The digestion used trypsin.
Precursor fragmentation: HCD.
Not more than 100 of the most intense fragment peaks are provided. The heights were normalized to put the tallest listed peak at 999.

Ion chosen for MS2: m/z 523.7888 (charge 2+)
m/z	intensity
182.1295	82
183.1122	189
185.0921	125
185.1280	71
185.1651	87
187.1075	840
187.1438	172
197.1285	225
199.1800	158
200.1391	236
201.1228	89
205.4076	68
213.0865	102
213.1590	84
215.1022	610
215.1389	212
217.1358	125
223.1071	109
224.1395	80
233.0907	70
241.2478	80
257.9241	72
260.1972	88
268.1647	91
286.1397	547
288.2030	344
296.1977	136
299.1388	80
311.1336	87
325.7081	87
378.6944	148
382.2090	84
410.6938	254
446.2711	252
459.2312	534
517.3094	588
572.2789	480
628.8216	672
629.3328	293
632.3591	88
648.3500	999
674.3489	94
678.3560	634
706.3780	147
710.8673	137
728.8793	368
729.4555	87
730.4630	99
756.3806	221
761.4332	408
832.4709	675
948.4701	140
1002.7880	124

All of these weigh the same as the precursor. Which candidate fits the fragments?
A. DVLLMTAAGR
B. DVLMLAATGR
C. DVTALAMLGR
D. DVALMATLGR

D, namely DVALMATLGR. Count the b and y ions that match: 2 for A, 3 for B, 2 for C and 7 for D.

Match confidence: 99%
Identified fragments: 187.1075 [a2] | 215.1022 [b2] | 286.1397 [b3] | 446.2711 [y4] | 517.3094 [y5] | 648.3500 [y6] | 761.4332 [y7] | 832.4709 [y8]